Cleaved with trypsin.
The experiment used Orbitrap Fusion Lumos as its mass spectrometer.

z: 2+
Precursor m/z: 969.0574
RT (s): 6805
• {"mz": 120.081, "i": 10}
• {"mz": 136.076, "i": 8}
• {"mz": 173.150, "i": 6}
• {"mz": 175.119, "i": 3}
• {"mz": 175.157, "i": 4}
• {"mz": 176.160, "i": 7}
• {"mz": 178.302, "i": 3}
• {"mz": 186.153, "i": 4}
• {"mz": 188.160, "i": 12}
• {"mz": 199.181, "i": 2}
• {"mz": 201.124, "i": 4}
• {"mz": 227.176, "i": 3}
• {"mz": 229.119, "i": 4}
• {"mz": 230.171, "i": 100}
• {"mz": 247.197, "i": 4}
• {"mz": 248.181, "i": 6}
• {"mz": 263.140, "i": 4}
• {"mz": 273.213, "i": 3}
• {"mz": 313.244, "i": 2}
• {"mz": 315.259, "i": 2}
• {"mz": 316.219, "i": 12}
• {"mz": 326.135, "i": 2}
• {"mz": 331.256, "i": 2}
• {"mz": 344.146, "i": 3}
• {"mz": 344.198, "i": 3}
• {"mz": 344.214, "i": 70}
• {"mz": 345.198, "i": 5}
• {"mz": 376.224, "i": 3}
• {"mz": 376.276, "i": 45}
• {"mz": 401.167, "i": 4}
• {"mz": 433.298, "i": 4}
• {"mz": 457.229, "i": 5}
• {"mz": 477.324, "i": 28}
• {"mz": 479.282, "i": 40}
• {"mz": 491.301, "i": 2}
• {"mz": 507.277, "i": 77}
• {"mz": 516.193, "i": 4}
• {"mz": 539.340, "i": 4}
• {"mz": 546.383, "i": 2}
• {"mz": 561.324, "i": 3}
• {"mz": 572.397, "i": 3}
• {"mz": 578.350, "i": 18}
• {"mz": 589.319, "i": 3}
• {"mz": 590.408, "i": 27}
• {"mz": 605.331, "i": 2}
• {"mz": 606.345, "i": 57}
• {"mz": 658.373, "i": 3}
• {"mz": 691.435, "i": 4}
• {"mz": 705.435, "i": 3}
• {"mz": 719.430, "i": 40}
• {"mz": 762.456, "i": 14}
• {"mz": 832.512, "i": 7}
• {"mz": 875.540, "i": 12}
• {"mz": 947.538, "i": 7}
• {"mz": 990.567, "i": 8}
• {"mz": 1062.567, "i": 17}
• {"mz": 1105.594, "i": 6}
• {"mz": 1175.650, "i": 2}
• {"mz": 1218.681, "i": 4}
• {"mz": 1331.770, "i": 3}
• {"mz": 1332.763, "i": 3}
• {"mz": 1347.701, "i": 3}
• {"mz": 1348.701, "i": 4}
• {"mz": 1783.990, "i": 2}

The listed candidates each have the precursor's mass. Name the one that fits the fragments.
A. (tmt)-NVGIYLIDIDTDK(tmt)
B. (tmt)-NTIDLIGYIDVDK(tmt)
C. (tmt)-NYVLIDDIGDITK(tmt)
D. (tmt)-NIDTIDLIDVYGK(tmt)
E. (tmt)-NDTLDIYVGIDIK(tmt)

Candidate C, (tmt)-NYVLIDDIGDITK(tmt). Matched b and y ion counts: 3 for A, 3 for B, 19 for C, 3 for D and 2 for E.

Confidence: 99%
Labelled peaks: 376.276 is y1, 477.324 is y2, 590.408 is y3, 705.435 is y4, 762.456 is y5, 875.540 is y6, 990.567 is y7, 1105.594 is y8, 1218.681 is y9, 1331.770 is y10, 344.214 is b1, 507.277 is b2, 606.345 is b3, 719.430 is b4, 832.512 is b5, 947.538 is b6, 1062.567 is b7, 1175.650 is b8, 1347.701 is b10, 572.397 is y3-H2O, 589.319 is b3-NH3, 316.219 is a1, 479.282 is a2, 578.350 is a3, 691.435 is a4, 199.181 is int(LI-CO), 201.124 is int(ID-CO), 227.176 is int(LI), 229.119 is int(ID), 263.140 is int(YV), 344.146 is int(IDD), 376.224 is int(YVL), 401.167 is int(DDIG), 457.229 is int(LIDD), 136.076 is Imm-Y, 230.171 is intact tag, 1332.763 is y10+i, 1348.701 is b10+i